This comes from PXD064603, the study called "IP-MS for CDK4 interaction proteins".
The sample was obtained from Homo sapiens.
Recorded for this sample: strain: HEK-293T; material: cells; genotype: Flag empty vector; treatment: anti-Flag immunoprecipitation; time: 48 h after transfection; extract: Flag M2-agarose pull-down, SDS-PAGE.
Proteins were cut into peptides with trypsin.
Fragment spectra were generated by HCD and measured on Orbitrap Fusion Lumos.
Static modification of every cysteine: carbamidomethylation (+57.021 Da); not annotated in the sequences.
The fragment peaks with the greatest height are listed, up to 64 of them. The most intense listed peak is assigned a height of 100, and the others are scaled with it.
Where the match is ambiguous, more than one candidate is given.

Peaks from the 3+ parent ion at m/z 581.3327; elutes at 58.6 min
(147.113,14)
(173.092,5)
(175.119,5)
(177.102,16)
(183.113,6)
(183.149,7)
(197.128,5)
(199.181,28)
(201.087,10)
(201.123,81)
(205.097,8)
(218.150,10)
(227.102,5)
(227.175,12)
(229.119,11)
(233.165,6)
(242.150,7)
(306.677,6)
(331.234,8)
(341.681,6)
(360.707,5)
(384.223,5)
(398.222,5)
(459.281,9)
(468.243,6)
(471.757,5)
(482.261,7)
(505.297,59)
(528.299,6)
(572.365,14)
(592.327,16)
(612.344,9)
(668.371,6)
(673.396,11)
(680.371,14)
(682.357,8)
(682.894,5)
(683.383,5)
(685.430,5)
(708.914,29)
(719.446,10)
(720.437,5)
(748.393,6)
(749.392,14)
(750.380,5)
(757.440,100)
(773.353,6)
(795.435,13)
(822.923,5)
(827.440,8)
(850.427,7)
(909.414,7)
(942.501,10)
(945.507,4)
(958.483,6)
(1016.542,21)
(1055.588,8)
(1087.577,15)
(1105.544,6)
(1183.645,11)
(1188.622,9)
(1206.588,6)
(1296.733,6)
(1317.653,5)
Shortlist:
#1 DLPALRDELFLQLAK 98%
Modified residues: none; Formula: C80H132N20O23; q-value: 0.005; Organism: Homo sapiens; Neutral mass: 1740.976 Da; Residues the ladder does not order: D1-L2, L5-L9, F10-Q12
Peak annotations:
m/z 147.113: y1
m/z 201.123: a2
m/z 218.150: y2
m/z 229.119: b2
m/z 331.234: y3
m/z 505.297: y13^3
m/z 673.396: y11^2
m/z 682.357: int. PALRDE
m/z 708.914: y12^2
m/z 719.446: y6
m/z 757.440: y13^2